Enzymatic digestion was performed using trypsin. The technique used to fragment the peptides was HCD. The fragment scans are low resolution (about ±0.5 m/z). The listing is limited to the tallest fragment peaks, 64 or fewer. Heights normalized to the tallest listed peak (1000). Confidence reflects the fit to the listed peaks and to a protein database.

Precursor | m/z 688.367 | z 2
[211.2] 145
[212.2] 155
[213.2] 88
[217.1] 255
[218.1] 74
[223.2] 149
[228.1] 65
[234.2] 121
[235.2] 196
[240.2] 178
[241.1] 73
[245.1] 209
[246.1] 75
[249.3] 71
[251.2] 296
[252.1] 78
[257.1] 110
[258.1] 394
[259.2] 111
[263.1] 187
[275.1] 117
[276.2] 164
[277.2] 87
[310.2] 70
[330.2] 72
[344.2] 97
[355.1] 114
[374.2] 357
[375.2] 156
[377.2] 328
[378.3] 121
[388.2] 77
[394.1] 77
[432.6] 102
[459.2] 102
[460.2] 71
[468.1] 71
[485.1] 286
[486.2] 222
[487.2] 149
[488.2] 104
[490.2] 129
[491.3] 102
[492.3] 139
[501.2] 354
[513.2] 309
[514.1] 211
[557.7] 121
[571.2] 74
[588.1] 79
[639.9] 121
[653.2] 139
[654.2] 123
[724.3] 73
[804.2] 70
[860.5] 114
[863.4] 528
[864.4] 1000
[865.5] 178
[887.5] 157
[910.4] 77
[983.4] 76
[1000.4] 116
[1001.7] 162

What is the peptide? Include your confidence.
1) FDIHPIYITEK (very strong, 99%)

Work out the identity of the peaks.
276.2	y2 +EK
377.2	y3 +T
490.2	y4 +I
863.4	y7 +PIY
432.6	y7++
1000.4	y8 +H
501.2	y8++
263.1	b2 +FD
513.2	b4 +IH
245.1	b2-H2O
235.2	a2
378.3	y3 M+1

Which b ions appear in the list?
b2 and b4.

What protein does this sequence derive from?
D-alanine--D-alanine ligase (ddl, P96612), residues 28 to 38; the same sequence is also encoded elsewhere (other genes: 1).

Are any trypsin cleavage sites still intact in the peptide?
There are none.